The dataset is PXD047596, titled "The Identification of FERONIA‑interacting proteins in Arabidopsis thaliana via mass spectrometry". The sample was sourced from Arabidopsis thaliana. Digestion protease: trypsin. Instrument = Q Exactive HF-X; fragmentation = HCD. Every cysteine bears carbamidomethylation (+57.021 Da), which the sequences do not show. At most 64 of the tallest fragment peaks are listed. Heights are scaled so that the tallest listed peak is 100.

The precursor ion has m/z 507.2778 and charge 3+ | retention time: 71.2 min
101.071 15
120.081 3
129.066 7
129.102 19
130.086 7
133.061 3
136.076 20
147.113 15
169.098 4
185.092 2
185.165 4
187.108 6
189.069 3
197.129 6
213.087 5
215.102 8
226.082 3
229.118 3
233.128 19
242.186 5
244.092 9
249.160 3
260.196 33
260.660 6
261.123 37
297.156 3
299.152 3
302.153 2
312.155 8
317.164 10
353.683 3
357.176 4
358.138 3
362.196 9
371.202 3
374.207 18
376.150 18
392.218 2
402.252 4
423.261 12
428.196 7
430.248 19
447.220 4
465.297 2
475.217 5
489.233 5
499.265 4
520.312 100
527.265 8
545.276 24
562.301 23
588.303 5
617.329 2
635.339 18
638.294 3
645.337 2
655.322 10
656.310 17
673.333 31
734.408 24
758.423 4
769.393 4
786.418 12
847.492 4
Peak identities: {"520.312": "y_4", "261.123": "int. PY", "260.196": "y_2", "673.333": "b_6", "545.276": "b_5", "734.408": "y_6", "136.076": "imm Y", "430.248": "b_4", "233.128": "int. PY-CO", "129.102": "y_1-H2O", "635.339": "y_5", "374.207": "int. PYL", "376.150": "int. DPY", "656.310": "b_6-NH3", "147.113": "y_1", "101.071": "imm Q", "423.261": "y_3", "786.418": "b_7", "317.164": "b_3", "655.322": "b_6-H2O", "244.092": "int. DQ", "527.265": "b_5-H2O", "312.155": "int. VDP", "215.102": "int. VD", "130.086": "y_1-NH3", "260.660": "y_4^2", "187.108": "int. VD-CO", "489.233": "int. DPYL", "213.087": "int. DP", "242.186": "y_2-H2O", "475.217": "int. VDPY", "769.393": "b_7-NH3", "169.098": "b_2-NH3", "357.176": "int. LDQ", "847.492": "y_7", "758.423": "a_7", "402.252": "a_4", "189.069": "int. GM", "229.118": "int. LD", "299.152": "b_3-H2O", "185.092": "int. DP-CO", "302.153": "int. GML", "645.337": "a_6", "617.329": "y_5-H2O"}
Candidates, best first:
1. KGMLDQIVDPYLK (0.99)
Modified residues: none | Matched intensity: 85% | Bonds covered: 10 of 12 | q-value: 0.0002 | Observed mass: 1518.812 Da | Order not shown by the fragments: K1-M3